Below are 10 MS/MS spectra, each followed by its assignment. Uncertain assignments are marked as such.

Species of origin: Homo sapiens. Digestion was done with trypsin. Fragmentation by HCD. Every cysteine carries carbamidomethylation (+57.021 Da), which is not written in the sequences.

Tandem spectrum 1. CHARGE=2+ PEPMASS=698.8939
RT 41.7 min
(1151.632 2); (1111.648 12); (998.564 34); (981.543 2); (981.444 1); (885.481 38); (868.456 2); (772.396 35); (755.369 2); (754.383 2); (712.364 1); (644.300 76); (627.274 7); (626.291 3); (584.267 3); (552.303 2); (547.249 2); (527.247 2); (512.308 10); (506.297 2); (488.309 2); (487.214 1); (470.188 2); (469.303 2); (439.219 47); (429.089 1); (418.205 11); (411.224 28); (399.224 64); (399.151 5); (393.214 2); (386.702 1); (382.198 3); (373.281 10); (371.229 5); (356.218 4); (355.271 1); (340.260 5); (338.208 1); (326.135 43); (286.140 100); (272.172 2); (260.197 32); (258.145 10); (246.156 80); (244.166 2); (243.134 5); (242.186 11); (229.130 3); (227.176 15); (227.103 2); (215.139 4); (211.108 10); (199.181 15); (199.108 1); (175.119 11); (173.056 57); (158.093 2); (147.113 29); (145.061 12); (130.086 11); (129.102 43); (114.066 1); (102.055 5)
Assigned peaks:
175.119  y1
246.156  y2
418.205  y4
547.249  y5
644.300  y6
772.396  y7
386.702  y7^2+
885.481  y8
998.564  y9
1111.648  y10
173.056  b1
286.140  b2
399.224  b3
512.308  b4
1151.632  b10
158.093  y1-17
229.130  y2-17
626.291  y6-18
627.274  y6-17
754.383  y7-18
755.369  y7-17
868.456  y8-17
981.543  y9-17
145.061  a1
258.145  a2
371.229  a3
199.108  PE-28 internal
199.181  II-28 internal
227.103  PE internal
227.176  II internal
242.186  LK internal
340.260  IIL internal
355.271  LLK internal
399.151  PEGD internal
470.188  PEGDA internal
102.055  imm(E)
Best hit: [+43.0058]-EIILLKPEGDAR (confidence 99%)
Modifications: carbamylation on the N-terminus
Calculated mass: 1395.7722 Da
Source protein: Nesprin-2 (SYNE2, Q8WXH0)
Neutral mass: 1395.773 Da

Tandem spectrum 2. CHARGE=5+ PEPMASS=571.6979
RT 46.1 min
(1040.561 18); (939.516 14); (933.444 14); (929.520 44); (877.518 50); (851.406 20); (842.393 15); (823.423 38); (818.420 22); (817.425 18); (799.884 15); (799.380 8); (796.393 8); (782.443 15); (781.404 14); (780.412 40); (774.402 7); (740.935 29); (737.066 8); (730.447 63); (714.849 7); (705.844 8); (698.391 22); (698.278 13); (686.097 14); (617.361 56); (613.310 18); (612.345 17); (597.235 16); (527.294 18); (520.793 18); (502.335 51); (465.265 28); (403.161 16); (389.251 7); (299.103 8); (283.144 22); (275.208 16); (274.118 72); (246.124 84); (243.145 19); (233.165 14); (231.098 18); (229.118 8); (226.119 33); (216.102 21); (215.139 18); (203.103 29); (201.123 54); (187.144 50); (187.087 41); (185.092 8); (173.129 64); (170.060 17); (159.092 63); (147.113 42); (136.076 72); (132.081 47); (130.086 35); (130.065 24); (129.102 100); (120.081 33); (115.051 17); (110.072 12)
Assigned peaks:
147.113  y1
275.208  y2
389.251  y3
502.335  y4
617.361  y5
730.447  y6
877.518  y7
520.793  y8^2+
939.516  y15^2+
698.391  y17^3+
780.412  y19^3+
823.423  y20^3+
201.123  b2
129.102  y1-18
130.086  y1-17
173.129  a2
187.144  IT-28 internal
215.139  IT internal
229.118  ID internal
243.145  NK internal
246.124  SW-28 internal
274.118  SW internal
403.161  SWE internal
110.072  imm(H)
120.081  imm(F)
136.076  imm(Y)
159.092  imm(W)
Best hit: ISWEMDSKSKDRITHYFIDLNKK (confidence 99%)
Modifications: none
Calculated mass: 2853.4483 Da
Source protein: Phytanoyl-CoA hydroxylase-interacting protein-like (PHYHIPL, Q96FC7)
Neutral mass: 2853.453 Da

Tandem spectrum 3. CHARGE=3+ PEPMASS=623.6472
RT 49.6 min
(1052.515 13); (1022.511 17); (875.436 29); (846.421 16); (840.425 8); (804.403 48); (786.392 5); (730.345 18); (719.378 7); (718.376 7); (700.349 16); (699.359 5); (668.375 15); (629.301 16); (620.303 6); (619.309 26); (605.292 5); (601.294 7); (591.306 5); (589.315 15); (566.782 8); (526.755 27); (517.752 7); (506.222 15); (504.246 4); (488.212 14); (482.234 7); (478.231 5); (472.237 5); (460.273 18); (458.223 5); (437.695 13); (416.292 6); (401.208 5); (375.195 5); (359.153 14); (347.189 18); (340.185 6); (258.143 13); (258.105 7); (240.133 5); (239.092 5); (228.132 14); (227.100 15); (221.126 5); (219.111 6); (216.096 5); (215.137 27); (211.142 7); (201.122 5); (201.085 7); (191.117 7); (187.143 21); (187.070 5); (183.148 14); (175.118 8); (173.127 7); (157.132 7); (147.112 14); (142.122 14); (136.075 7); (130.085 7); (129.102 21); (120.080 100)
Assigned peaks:
147.112  y1
347.189  y3
460.273  y4
589.315  y5
804.403  y7
875.436  y8
1022.511  y9
215.137  b2
401.208  b4
472.237  b5
619.309  b6
718.376  b7
846.421  b8
129.102  y1-18
130.085  y1-17
258.143  y2-18
699.359  y6-18
700.349  y6-17
786.392  y7-18
566.782  y10-18^2+
601.294  b6-18
187.143  a2
591.306  a6
187.070  GE internal
191.117  AF-28 internal
201.085  EA internal
216.096  SQ internal
219.111  AF internal
228.132  VQ internal
258.105  QE internal
359.153  TGEA internal
458.223  SQEL internal
120.080  imm(F)
719.378  b7 isotope
Best hit: ITGEAFVQFASQELAEK as its M+1 isotope (confidence 90%)
Modifications: none
Calculated mass: 1866.9363 Da
Source protein: Heterogeneous nuclear ribonucleoprotein F (HNRNPF, P52597)
Neutral mass: 1867.920 Da (M+1 peak)

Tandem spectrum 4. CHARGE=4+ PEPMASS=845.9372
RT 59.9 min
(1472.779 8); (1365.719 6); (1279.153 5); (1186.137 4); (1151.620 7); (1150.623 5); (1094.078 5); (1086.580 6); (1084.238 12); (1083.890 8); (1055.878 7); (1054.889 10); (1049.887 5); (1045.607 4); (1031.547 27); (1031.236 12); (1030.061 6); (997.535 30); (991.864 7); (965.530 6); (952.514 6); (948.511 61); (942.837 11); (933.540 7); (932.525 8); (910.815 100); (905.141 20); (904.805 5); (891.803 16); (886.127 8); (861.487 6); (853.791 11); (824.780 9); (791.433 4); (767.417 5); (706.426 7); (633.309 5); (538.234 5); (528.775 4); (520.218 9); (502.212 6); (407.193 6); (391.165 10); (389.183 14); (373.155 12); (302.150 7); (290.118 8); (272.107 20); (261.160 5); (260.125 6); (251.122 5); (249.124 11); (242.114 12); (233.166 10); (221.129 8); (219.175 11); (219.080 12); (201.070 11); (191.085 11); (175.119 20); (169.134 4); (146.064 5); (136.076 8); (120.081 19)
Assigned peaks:
175.119  y1
528.775  y8^2+
965.530  y15^2+
1030.061  y16^2+
1094.078  y17^2+
1150.623  y18^2+
767.417  y18^3+
1186.137  y19^2+
824.780  y20^3+
853.791  y21^3+
891.803  y22^3+
1365.719  y23^2+
910.815  y23^3+
948.511  y24^3+
997.535  y25^3+
1054.889  y27^3+
1083.890  y28^3+
219.080  b2
290.118  b3
391.165  b4
538.234  b5
201.070  b2-18
272.107  b3-18
373.155  b4-18
520.218  b5-18
633.309  b6-18
191.085  a2
221.129  TF-28 internal
233.166  FI-28 internal
242.114  SAT-18 internal
249.124  TF internal
260.125  SAT internal
261.160  FI internal
407.193  SATF internal
120.081  imm(F)
Best hit: MSATFIGNSTAIQELFKRISEQFTAMFRR (confidence 99%)
Modifications: none
Calculated mass: 3379.7169 Da
Neutral mass: 3379.720 Da

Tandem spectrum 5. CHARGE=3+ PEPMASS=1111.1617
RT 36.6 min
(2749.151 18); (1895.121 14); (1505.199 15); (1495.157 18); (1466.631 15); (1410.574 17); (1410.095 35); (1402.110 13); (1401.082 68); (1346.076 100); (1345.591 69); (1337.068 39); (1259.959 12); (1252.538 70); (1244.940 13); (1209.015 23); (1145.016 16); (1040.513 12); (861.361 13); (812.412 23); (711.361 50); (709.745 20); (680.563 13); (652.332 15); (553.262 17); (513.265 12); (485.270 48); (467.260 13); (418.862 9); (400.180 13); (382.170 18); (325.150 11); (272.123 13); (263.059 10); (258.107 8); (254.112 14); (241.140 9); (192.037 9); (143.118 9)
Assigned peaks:
485.270  y5
711.361  y7
812.412  y8
1040.513  y10
1209.015  y21^2+
1252.538  y22^2+
1345.591  y23^2+
272.123  b3
400.180  b5
513.265  b6
467.260  y5-18
1337.068  y23-17^2+
1401.082  y24-17^2+
254.112  b3-18
325.150  b4-18
382.170  b5-18
Best hit: EAAAGIQWSEEETEDEEEEKEVTPESGPPK as its M+1 isotope (confidence 65%); or EAAAGIQ[+0.9840]WSEEETEDEEEEKEVTPESGPPK (confidence 20%)
Source protein: 28S rRNA (cytosine(4447)-C(5))-methyltransferase (NOP2, P46087)
Neutral mass: 3330.463 Da (M+1 peak)

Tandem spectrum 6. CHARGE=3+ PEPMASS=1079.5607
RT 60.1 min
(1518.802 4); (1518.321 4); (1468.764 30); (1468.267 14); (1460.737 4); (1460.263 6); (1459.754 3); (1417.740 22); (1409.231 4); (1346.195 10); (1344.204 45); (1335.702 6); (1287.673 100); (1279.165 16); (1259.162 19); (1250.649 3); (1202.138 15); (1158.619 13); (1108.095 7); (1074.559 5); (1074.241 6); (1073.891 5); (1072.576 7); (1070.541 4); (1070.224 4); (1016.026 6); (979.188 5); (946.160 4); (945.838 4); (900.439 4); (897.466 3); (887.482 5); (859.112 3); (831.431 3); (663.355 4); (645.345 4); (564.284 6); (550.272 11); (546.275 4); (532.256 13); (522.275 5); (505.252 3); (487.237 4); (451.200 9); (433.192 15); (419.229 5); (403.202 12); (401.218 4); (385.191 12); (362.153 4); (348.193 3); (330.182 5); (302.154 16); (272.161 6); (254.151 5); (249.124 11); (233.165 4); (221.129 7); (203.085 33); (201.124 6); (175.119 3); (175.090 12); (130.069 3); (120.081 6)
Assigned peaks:
175.119  y1
900.439  y7
887.482  y14^2+
1016.026  y16^2+
1072.576  y17^2+
1108.095  y18^2+
1158.619  y19^2+
1202.138  y20^2+
1259.162  y21^2+
1287.673  y22^2+
1344.204  y23^2+
1417.740  y24^2+
1468.267  y25^2+
203.085  b2
302.154  b3
403.202  b4
550.272  b5
663.355  b6
1250.649  y21-17^2+
1279.165  y22-17^2+
1335.702  y23-17^2+
1409.231  y24-17^2+
1459.754  y25-17^2+
385.191  b4-18
532.256  b5-18
645.345  b6-18
175.090  a2
522.275  a5
1073.891  p-17^3+
201.124  VT internal
221.129  TF-28 internal
249.124  TF internal
254.151  AVT-18 internal
272.161  AVT internal
330.182  VTF-18 internal
348.193  VTF internal
419.229  AVTF internal
451.200  FTAM internal
120.081  imm(F)
1460.263  y25-17^2+ isotope
1468.764  y25^2+ isotope
Best hit: MAVTFIGNSTAIQELFKRISEQFTAMFR (confidence 99%)
Modifications: none
Calculated mass: 3235.6522 Da
Source protein: Tubulin beta chain (TUBB, P07437)
Neutral mass: 3235.660 Da

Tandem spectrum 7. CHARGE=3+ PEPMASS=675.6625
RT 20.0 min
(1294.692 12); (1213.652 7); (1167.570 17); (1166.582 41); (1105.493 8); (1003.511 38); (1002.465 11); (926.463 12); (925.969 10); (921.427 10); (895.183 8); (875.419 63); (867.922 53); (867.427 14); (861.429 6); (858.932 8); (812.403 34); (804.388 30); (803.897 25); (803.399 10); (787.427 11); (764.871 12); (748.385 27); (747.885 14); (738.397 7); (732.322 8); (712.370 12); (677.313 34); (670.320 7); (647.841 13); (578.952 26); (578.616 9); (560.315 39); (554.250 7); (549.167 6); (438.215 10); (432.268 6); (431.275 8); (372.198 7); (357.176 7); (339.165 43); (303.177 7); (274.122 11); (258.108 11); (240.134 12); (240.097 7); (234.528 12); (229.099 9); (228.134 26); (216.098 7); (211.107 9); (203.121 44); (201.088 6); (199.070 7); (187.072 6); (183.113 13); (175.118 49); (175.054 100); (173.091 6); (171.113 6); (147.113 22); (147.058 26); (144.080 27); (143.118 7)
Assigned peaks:
175.118  y1
303.177  y2
431.275  y3
560.315  y4
804.388  y6
875.419  y7
438.215  y7^2+
1003.511  y8
1166.582  y9
1294.692  y10
647.841  y10^2+
712.370  y11^2+
747.885  y12^2+
812.403  y13^2+
925.969  y15^2+
175.054  b1
274.122  b2
803.399  y13-18^2+
803.897  y13-17^2+
867.427  y14-18^2+
867.922  y14-17^2+
147.058  a1
173.091  EA-28 internal
201.088  EA internal
228.134  VQ internal
240.097  QE-18 internal
258.108  QE internal
339.165  VQE-18 internal
357.176  VQE internal
926.463  y15^2+ isotope
Best hit: [+43.0058]-MVQEAEKYKAEDEKQR (confidence 99%)
Modifications: carbamylation on the N-terminus
Calculated mass: 2023.9633 Da
Source protein: Heat shock cognate 71 kDa protein (HSPA8, P11142)
Neutral mass: 2023.966 Da

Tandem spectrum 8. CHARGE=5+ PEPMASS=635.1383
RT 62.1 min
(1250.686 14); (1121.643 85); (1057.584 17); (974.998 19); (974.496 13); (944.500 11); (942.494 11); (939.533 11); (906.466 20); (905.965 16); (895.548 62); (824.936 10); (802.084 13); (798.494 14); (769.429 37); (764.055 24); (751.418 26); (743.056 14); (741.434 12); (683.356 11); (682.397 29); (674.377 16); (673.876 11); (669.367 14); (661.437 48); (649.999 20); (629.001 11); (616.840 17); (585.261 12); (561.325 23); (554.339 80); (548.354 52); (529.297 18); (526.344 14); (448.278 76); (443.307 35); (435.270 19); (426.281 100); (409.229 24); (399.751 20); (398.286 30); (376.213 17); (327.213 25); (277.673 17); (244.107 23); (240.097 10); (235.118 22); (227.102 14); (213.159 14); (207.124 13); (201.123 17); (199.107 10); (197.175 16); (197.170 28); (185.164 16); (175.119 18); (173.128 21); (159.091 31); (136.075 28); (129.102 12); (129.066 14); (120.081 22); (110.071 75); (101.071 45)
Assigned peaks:
175.119  y1
435.270  y3
548.354  y4
661.437  y5
798.494  y6
399.751  y6^2+
895.548  y7
448.278  y7^2+
1121.643  y9
561.325  y9^2+
1250.686  y10
905.965  y14^2+
974.496  y15^2+
649.999  y15^3+
764.055  y18^3+
327.213  b3
426.281  b4
554.339  b5
277.673  b5^2+
682.397  b6
769.429  b7
939.533  b9
616.840  y10-18^2+
942.494  y15-64^2+
751.418  b7-18
376.213  b7-18^2+
398.286  a4
526.344  a5
741.434  a7
173.128  SL-28 internal
199.107  EP-28 internal
201.123  SL internal
207.124  PH-28 internal
227.102  EP internal
235.118  PH internal
244.107  GW internal
101.071  imm(Q)
110.071  imm(H)
120.081  imm(F)
136.075  imm(Y)
159.091  imm(W)
906.466  y14^2+ isotope
974.998  y15^2+ isotope
Best hit: RLGVQQSLGWVHYM[+15.9949]IHEPEPHILLFR (confidence 99%)
Modifications: oxidation on M14
Calculated mass: 3170.6600 Da
Source protein: Cyclin-dependent kinases regulatory subunit 2 (CKS2, P33552)
Neutral mass: 3170.655 Da

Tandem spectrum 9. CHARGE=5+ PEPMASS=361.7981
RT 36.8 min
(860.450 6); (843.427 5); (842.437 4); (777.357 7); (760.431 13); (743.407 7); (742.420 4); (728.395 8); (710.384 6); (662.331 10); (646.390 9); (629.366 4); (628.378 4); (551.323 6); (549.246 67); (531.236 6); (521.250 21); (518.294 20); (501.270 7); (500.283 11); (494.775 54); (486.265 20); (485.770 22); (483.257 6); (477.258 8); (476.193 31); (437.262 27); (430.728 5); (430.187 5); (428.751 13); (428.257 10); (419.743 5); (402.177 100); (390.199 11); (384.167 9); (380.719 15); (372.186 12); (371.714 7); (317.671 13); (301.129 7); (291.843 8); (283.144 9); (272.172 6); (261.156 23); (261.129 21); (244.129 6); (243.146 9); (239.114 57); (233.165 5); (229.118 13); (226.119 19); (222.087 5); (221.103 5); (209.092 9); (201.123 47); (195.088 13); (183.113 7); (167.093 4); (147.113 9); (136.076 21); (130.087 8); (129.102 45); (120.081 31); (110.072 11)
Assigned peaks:
147.113  y1
261.156  y2
390.199  y3
518.294  y4
646.390  y5
760.431  y6
380.719  y6^2+
437.262  y7^2+
291.843  y7^3+
494.775  y8^2+
551.323  y9^2+
129.102  y1-18
130.087  y1-17
243.146  y2-18
244.129  y2-17
372.186  y3-18
500.283  y4-18
501.270  y4-17
628.378  y5-18
629.366  y5-17
742.420  y6-18
743.407  y6-17
371.714  y6-18^2+
428.257  y7-18^2+
428.751  y7-17^2+
485.770  y8-18^2+
486.265  y8-17^2+
384.167  THY-18 internal
402.177  THY internal
549.246  THYF internal
110.072  imm(H)
120.081  imm(F)
136.076  imm(Y)
Best hit: [+42.0106]-ITHYFIDLNKKENK (confidence 99%)
Modifications: acetylation on the N-terminus
Calculated mass: 1803.9519 Da
Source protein: Phytanoyl-CoA hydroxylase-interacting protein-like (PHYHIPL, Q96FC7)
Neutral mass: 1803.954 Da

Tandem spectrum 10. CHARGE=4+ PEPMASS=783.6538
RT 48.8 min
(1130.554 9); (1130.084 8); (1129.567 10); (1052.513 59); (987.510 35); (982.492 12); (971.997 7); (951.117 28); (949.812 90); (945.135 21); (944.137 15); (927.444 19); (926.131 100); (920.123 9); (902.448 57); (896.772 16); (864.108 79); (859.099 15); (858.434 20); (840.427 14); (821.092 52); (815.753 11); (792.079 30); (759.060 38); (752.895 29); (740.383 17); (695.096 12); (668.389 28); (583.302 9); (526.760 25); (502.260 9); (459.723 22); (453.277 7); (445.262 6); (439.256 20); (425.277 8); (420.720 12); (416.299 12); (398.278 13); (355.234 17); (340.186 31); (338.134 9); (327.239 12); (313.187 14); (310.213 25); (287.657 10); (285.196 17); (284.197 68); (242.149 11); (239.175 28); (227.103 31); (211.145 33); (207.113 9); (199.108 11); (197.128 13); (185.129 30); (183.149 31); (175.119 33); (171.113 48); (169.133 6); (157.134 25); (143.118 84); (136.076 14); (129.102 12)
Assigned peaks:
175.119  y1
445.262  y3
287.657  y4^2+
459.723  y7^2+
759.060  y20^3+
792.079  y21^3+
821.092  y22^3+
864.108  y23^3+
902.448  y24^3+
926.131  y25^3+
949.812  y26^3+
987.510  y27^3+
171.113  b2
284.197  b3
355.234  b4
1129.567  y20-17^2+
982.492  b11-18
143.118  a2
327.239  a4
157.134  LA-28 internal
185.129  LA internal
242.149  QI internal
Best hit: GILAADESVGSMAKRLSQIGVENTEENRR as its M+1 isotope (confidence 90%)
Modifications: none
Calculated mass: 3129.5837 Da
Source protein: Fructose-bisphosphate aldolase C (ALDOC, P09972)
Neutral mass: 3130.586 Da (M+1 peak)